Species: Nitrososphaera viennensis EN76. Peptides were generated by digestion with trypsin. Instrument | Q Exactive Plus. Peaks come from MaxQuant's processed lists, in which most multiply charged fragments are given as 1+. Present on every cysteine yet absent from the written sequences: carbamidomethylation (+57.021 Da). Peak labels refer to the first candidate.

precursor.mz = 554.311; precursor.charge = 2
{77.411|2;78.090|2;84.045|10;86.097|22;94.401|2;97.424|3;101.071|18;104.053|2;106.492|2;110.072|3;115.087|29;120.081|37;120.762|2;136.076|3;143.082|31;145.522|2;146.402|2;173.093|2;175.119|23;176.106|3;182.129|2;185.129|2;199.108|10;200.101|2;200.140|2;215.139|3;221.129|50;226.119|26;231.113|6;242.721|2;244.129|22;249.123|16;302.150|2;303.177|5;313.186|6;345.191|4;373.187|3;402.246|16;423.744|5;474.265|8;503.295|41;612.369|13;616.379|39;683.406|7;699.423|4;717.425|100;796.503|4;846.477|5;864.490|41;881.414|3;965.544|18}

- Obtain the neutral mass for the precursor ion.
  1106.607 Da [(m/z − 1.00728) × 2].

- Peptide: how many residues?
  It has 10 residues.

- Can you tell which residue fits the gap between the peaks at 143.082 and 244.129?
  A difference of 101.047 is observed; it matches threonine (T), residue mass 101.048.

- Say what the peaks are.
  [(717.425, "y6"), (221.129, "int. TF-CO"), (864.490, "y7"), (503.295, "y4"), (616.379, "y5"), (120.081, "imm(F)"), (143.082, "b2"), (115.087, "a2"), (226.119, "b3-H2O"), (175.119, "y1"), (244.129, "b3"), (86.097, "imm(L/I)"), (965.544, "y8"), (101.071, "imm(Q)"), (249.123, "int. TF"), (402.246, "y3"), (84.045, "imm(Q-NH3)"), (474.265, "y8-H2O^2"), (231.113, "int. TF-H2O"), (423.744, "y7-H2O^2"), (846.477, "y7-H2O"), (303.177, "y2"), (373.187, "b4-H2O"), (215.139, "int. TL"), (173.093, "int. AT")]

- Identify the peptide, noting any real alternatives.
  AATFTLTVQR [firm]

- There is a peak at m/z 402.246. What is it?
  m/z 402.246: y3, the last 3 residues (VQR), charge 1+.